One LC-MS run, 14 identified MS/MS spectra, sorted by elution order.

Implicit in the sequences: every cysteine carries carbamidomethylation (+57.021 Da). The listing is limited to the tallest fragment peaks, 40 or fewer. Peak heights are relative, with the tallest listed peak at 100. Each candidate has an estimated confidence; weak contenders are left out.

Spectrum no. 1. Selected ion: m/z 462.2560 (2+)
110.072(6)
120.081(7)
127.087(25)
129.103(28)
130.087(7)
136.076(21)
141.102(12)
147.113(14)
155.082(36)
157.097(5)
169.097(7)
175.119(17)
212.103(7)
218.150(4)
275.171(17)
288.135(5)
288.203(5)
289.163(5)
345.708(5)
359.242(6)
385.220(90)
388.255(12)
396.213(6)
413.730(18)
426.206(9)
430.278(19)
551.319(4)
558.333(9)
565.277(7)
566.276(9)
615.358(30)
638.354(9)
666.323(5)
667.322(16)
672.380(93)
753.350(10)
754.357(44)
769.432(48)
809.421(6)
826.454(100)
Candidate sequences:
- PGPGGQAALR - secure
Cleavages seen: 9 of 9
Matched peaks: 826.454 -> y9 | 672.380 -> y7 | 385.220 -> y8++ | 769.432 -> y8 | 155.082 -> b2 | 615.358 -> y6 | 127.087 -> a2 | 430.278 -> y4 | 413.730 -> y9++ | 175.119 -> y1 | 558.333 -> y5 | 212.103 -> int. GPG | 565.277 -> b7 | 359.242 -> y3 | 809.421 -> y9-NH3 | 288.203 -> y2

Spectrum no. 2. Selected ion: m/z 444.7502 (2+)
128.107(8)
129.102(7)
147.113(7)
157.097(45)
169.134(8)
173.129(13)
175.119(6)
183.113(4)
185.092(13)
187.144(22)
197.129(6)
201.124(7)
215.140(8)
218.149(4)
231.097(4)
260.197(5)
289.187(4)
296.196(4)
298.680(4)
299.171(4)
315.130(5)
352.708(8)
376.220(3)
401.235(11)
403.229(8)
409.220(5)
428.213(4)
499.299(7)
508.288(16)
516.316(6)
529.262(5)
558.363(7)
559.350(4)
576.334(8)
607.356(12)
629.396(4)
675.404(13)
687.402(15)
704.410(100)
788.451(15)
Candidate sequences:
- SPPVVAYR - secure
Cleavages seen: 6 of 7
Matched peaks: 704.410 -> y6 | 157.097 -> a2 | 508.288 -> y4 | 185.092 -> b2 | 607.356 -> y5 | 401.235 -> y7++ | 169.134 -> int. PV-CO | 352.708 -> y6++ | 197.129 -> int. PV | 175.119 -> y1 | 409.220 -> y3 | 296.196 -> int. PVV

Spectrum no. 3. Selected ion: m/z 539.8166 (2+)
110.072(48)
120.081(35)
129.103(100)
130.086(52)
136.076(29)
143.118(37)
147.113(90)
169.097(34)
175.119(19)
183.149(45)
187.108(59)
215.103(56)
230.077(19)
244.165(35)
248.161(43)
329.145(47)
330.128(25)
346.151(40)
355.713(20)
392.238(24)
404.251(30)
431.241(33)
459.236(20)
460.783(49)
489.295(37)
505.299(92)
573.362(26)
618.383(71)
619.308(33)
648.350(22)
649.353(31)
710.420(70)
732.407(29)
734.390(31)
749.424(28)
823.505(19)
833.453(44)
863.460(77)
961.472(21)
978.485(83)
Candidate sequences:
- TGPIHLDVVK - secure
Cleavages seen: 8 of 9
Matched peaks: 129.103 -> y1-H2O | 147.113 -> y1 | 710.420 -> y6 | 130.086 -> y1-NH3 | 460.783 -> y8++ | 110.072 -> imm(H) | 833.453 -> b8 | 489.295 -> y9++ | 734.390 -> b7 | 573.362 -> y5 | 355.713 -> y6++ | 823.505 -> y7

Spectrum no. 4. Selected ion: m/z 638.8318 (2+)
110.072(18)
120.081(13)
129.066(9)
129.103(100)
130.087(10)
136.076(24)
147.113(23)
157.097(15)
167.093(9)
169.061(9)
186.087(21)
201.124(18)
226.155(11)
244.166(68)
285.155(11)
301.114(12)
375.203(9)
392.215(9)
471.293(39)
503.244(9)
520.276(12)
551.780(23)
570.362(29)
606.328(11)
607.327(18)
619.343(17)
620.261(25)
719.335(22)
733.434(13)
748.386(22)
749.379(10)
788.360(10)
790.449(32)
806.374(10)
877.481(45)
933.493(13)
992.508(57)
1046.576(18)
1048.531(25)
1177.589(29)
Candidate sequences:
- VGQDSGYVGGLPK - secure
Cleavages seen: 9 of 12
Matched peaks: 129.103 -> a2 | 244.166 -> y2 | 992.508 -> y10 | 877.481 -> y9 | 471.293 -> y5 | 790.449 -> y8 | 1177.589 -> y12 | 570.362 -> y6 | 136.076 -> imm(Y) | 551.780 -> y11-H2O++ | 147.113 -> y1 | 186.087 -> int. GQ | 157.097 -> b2 | 301.114 -> int. GQD | 285.155 -> b3 | 226.155 -> y2-H2O | 130.087 -> y1-NH3 | 806.374 -> b8 | 788.360 -> b8-H2O

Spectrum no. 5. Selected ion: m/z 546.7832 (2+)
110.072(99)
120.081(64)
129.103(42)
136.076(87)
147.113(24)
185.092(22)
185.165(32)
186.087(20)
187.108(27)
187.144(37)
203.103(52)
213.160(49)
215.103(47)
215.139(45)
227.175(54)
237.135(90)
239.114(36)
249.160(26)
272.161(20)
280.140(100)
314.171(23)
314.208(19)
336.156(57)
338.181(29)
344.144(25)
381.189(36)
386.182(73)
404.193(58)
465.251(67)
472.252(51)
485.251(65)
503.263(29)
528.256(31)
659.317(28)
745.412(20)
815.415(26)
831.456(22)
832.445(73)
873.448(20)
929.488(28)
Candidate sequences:
- YPSEDVAALK - probable
Cleavages seen: 4 of 9
Matched peaks: 136.076 -> imm(Y) | 832.445 -> y8 | 465.251 -> y9++ | 129.103 -> y1-H2O | 929.488 -> y9 | 815.415 -> y8-NH3 | 147.113 -> y1 | 745.412 -> y7 | 314.208 -> y3-NH3

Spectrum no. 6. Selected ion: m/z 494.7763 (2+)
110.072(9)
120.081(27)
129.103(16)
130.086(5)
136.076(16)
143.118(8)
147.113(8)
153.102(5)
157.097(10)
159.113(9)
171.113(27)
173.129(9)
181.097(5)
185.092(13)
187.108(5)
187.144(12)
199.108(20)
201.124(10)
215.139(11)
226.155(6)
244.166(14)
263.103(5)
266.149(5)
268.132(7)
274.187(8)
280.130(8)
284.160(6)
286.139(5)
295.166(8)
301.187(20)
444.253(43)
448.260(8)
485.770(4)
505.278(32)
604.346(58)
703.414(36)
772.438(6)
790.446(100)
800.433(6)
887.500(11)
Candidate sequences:
- TPSVVGFGPK - secure
Cleavages seen: 9 of 9
Matched peaks: 790.446 -> y8 | 604.346 -> y6 | 444.253 -> y9++ | 703.414 -> y7 | 505.278 -> y5 | 171.113 -> a2 | 120.081 -> imm(F) | 301.187 -> y3 | 199.108 -> b2 | 129.103 -> y1-H2O | 244.166 -> y2 | 185.092 -> int. PS | 887.500 -> y9 | 157.097 -> int. VG | 159.113 -> int. SV-CO | 147.113 -> y1 | 448.260 -> y4 | 268.132 -> b3-H2O | 284.160 -> y3-NH3 | 772.438 -> y8-H2O | 226.155 -> y2-H2O | 181.097 -> b2-H2O | 187.108 -> int. SV | 286.139 -> b3 | 130.086 -> y1-NH3 | 485.770 -> prec-H2O++

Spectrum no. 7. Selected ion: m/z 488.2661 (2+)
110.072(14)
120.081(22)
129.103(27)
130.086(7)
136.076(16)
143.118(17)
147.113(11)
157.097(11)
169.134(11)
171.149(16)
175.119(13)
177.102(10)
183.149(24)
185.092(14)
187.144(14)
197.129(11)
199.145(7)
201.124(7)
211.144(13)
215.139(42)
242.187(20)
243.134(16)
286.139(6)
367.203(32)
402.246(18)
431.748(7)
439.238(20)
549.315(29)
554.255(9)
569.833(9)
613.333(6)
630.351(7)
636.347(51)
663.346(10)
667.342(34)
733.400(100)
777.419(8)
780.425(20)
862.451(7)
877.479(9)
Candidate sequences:
- IEPSFGIGR - probable
- IEPSFGLGR - outside chance
Cleavages seen: 5 of 8
Matched peaks (first sequence): 733.400 -> y7 | 636.347 -> y6 | 215.139 -> a2 | 367.203 -> y7++ | 549.315 -> y5 | 120.081 -> imm(F) | 402.246 -> y4 | 243.134 -> b2 | 185.092 -> int. PS | 175.119 -> y1 | 157.097 -> int. PS-CO

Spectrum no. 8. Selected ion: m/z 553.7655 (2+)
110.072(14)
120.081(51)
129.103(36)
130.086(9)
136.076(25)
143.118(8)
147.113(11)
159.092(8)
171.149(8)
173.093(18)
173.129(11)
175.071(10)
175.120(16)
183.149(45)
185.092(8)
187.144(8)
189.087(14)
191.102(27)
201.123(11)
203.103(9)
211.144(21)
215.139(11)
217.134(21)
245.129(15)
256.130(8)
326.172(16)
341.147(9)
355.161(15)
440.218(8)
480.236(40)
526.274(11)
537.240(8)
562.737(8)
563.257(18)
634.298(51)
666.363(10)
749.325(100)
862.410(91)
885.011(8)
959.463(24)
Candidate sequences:
- FPLDAMQER - probable
Cleavages seen: 6 of 8
Matched peaks: 749.325 -> y6 | 862.410 -> y7 | 634.298 -> y5 | 120.081 -> imm(F) | 183.149 -> int. PL-CO | 480.236 -> y8++ | 959.463 -> y8 | 217.134 -> a2 | 211.144 -> int. PL | 563.257 -> y4 | 326.172 -> int. PLD | 175.120 -> y1 | 245.129 -> b2

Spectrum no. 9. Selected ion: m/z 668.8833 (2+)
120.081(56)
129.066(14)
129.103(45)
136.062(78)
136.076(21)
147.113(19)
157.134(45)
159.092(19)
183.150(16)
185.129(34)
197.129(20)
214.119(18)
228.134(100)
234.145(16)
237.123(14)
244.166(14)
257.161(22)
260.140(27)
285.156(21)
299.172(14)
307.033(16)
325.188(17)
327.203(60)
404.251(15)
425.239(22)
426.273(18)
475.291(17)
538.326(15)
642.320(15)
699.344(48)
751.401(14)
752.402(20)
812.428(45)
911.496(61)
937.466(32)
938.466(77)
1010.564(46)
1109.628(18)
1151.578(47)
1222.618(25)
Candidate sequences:
- INVVVIGHVDSGK - secure
Cleavages seen: 7 of 12
Matched peaks: 228.134 -> b2 | 911.496 -> y9 | 327.203 -> b3 | 699.344 -> y7 | 1010.564 -> y10 | 129.103 -> y1-H2O | 812.428 -> y8 | 147.113 -> y1 | 1109.628 -> y11 | 426.273 -> b4 | 642.320 -> y6

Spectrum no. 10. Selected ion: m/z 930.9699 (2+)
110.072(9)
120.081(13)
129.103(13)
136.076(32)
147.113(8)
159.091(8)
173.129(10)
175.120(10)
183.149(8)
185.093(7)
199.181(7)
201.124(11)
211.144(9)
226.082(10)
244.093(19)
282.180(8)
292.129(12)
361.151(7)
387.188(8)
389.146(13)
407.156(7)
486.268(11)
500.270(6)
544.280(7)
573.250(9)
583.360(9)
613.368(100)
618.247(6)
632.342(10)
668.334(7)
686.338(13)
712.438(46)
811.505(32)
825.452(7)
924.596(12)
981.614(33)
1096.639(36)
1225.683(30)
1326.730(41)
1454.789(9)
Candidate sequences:
- ENYQTEDGLVVPEVLR - secure
Cleavages seen: 11 of 15
Matched peaks: 613.368 -> y5 | 712.438 -> y6 | 1326.730 -> y12 | 1096.639 -> y10 | 981.614 -> y9 | 811.505 -> y7 | 136.076 -> imm(Y) | 1225.683 -> y11 | 244.093 -> b2 | 389.146 -> b3-H2O | 292.129 -> int. YQ | 924.596 -> y8 | 226.082 -> b2-H2O | 175.120 -> y1 | 1454.789 -> y13 | 407.156 -> b3 | 618.247 -> b5-H2O

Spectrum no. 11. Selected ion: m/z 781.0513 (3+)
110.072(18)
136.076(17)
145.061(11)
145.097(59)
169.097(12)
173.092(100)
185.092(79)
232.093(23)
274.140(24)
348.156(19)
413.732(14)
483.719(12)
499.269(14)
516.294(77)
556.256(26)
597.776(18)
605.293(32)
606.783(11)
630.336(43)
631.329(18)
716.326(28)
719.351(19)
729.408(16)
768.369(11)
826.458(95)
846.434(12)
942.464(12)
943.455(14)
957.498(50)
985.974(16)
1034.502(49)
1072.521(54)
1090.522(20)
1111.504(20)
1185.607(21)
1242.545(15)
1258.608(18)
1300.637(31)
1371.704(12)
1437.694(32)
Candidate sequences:
- TATPSFEGIHDIDMPVNPPFR - secure
Cleavages seen: 14 of 20
Matched peaks: 173.092 -> b2 | 826.458 -> y7 | 185.092 -> int. PS | 516.294 -> y4 | 145.097 -> a2 | 1072.521 -> y9 | 957.498 -> y8 | 1034.502 -> y18++ | 630.336 -> y5 | 1437.694 -> y12 | 605.293 -> b6 | 1300.637 -> y11 | 716.326 -> b7-H2O | 274.140 -> b3 | 1185.607 -> y10 | 719.351 -> y12++ | 110.072 -> imm(H) | 985.974 -> y17++ | 729.408 -> y6 | 413.732 -> y7++ | 499.269 -> y4-NH3 | 942.464 -> y16++

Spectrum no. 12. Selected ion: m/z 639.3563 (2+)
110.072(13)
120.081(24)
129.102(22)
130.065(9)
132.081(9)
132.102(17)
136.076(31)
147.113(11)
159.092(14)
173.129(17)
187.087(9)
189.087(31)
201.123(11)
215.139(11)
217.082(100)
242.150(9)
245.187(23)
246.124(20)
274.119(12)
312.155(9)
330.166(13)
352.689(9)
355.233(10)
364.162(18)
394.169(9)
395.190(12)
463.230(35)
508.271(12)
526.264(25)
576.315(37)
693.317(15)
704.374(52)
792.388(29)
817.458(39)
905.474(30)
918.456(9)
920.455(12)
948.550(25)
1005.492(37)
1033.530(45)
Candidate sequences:
- SEIPEHVIQLL - secure
Cleavages seen: 7 of 10
Matched peaks: 217.082 -> b2 | 704.374 -> int. PEHVIQ | 1033.530 -> b9 | 576.315 -> int. PEHVI | 463.230 -> int. PEHV | 189.087 -> a2 | 905.474 -> b8 | 792.388 -> b7 | 948.550 -> y8 | 245.187 -> y2 | 364.162 -> int. PEH | 132.102 -> y1 | 693.317 -> b6 | 330.166 -> b3 | 110.072 -> imm(H) | 355.233 -> y3-H2O | 242.150 -> int. IQ | 312.155 -> b3-H2O

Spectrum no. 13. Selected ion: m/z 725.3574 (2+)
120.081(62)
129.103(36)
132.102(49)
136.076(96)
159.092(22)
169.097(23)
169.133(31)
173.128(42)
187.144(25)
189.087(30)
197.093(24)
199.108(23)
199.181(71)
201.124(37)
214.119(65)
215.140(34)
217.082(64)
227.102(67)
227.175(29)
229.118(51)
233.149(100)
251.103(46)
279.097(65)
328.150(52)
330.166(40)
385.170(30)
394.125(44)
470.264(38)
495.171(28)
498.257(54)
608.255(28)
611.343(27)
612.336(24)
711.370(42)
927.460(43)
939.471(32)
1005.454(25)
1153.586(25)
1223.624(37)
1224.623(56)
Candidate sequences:
- VNPETGIIDYDTL - probable
Cleavages seen: 5 of 12
Matched peaks: 233.149 -> y2 | 136.076 -> imm(Y) | 214.119 -> b2 | 498.257 -> int. PETGI | 328.150 -> int. PET | 132.102 -> y1 | 394.125 -> int. DYD | 711.370 -> b7 | 330.166 -> y3-H2O | 215.140 -> y2-H2O | 939.471 -> b9 | 385.170 -> int. PETG | 495.171 -> int. DYDT | 608.255 -> y5-H2O | 611.343 -> int. PETGII | 197.093 -> b2-NH3

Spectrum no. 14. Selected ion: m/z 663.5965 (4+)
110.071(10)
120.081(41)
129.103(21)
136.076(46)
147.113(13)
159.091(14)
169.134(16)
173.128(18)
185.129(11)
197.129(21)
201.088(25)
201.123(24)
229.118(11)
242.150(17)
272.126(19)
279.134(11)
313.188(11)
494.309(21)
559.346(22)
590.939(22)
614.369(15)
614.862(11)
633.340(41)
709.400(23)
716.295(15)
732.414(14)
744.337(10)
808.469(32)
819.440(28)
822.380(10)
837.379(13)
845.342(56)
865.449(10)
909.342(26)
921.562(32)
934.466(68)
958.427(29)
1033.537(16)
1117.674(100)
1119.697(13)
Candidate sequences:
- ISDYDADELAEALQPVIVNTPHLK - probable
Cleavages seen: 8 of 23
Matched peaks: 1117.674 -> y10 | 136.076 -> imm(Y) | 808.469 -> y7 | 921.562 -> y8 | 909.342 -> b8 | 201.088 -> int. AE | 201.123 -> b2 | 709.400 -> y6 | 559.346 -> y10++ | 129.103 -> y1-H2O | 494.309 -> y4 | 197.129 -> int. PV | 272.126 -> int. AEA | 173.128 -> a2 | 242.150 -> int. LQ | 169.134 -> int. PV-CO | 614.369 -> y11-H2O++ | 147.113 -> y1 | 185.129 -> int. LA | 614.862 -> y11-NH3++ | 313.188 -> int. ALQ | 110.071 -> imm(H)

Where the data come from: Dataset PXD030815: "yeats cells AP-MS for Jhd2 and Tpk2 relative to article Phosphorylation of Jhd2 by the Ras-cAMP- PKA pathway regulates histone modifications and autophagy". Source organism: Saccharomyces cerevisiae. Experimental condition: material: affinity-purified protein complexes from cell lysate; medium: YPD rich medium; time: grown to OD600 1.0; extract: anti-FLAG or IgG bead affinity purification, on-bead trypsin digest. Cleaved with trypsin. Measured on Q Exactive HF (HCD).